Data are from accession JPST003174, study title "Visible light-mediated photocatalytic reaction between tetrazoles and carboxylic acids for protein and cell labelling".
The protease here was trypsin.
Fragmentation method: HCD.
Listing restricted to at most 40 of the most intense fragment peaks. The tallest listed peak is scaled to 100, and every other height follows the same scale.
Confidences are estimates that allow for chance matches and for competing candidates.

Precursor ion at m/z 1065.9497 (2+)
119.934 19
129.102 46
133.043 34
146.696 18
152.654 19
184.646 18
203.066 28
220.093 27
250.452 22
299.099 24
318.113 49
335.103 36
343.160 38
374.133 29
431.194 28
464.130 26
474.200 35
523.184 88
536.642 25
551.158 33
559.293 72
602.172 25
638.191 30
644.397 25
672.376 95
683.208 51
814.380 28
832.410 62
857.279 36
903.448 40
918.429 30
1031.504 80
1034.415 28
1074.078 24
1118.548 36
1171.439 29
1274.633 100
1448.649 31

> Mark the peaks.
* 133.04 = immonium C(cam)
* 203.07 = int DS
* 220.09 = y3
* 318.11 = int DAM
* 335.10 = int SSC(+57.02)
* 374.13 = y5-H2O
* 431.19 = int DAMI
* 464.13 = int C(+57.02)MGD
* 523.18 = y6
* 559.29 = b5
* 672.38 = b6
* 683.21 = y7
* 832.41 = b7
* 857.28 = y9
* 903.45 = b8
* 1031.50 = b10
* 1118.55 = b11
* 1171.44 = y13
* 1274.63 = b13

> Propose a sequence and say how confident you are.
* IKDAMIC(+57.02)AGASGVSSC(+57.02)MGDSGG (secure)

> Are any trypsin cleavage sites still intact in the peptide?
Missed sites: 1, after K2.

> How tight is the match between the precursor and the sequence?
With a calculated m/z of 1065.9498, the error comes to -0.1 ppm.

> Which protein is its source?
Chymotrypsinogen A (P00766, Bos taurus), residues 176 to 197 (other genes whose proteins hold it: 1).